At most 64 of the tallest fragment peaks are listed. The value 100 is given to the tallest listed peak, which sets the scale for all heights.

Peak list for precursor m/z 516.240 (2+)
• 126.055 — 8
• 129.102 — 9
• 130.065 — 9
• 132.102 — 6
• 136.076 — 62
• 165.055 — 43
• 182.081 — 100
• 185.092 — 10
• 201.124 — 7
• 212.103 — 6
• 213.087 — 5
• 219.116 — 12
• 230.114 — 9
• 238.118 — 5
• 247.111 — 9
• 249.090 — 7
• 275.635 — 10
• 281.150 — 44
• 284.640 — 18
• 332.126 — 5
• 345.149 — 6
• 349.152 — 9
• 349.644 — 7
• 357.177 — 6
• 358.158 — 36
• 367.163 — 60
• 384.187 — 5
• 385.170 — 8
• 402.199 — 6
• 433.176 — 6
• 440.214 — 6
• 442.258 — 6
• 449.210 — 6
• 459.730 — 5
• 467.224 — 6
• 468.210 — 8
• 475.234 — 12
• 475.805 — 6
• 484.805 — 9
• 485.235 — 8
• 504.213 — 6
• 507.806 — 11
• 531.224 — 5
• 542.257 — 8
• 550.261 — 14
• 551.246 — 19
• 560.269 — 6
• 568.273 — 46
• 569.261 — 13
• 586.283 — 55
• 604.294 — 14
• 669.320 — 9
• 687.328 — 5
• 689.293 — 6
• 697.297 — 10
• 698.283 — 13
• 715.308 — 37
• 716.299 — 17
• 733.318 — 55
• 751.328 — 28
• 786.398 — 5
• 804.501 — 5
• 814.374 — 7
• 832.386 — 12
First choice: QTATTTM(ox)VY
Assignment confidence: 0.99
Modifications: oxidation on M7
Matched intensity: 46%
Backbone bonds with an ion: 5 of 8
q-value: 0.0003
From protein: Transcriptional regulator QRICH1 (QRICH1, Q2TAL8)
Position in protein: 47-55
Species: Homo sapiens
Measured neutral mass: 1030.465 Da
Labelled peaks: y1 (182.081) | y2 (281.150) | b2 (230.114) | b4 (402.199) | b6 (604.294) | b7 (751.328) | b2-H2O (212.103) | b2-NH3 (213.087) | b4-H2O (384.187) | b4-NH3 (385.170) | b5-H2O (485.235) | b6-H2O (586.283) | b7-CH4SO (687.328) | b7-H2O (733.318) | b8-CH4SO (786.398) | b8-H2O (832.386) | int M(ox)V-CO (219.116) | int M(ox)V (247.111) | int TM(ox) (249.090) | int TTM(ox)V (449.210) | immonium Y (136.076)

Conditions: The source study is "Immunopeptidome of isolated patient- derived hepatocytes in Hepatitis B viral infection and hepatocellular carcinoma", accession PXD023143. Sample organism: Homo sapiens. There was no protease digestion in this experiment. Acquisition details: instrument Orbitrap Fusion Lumos, fragmentation HCD.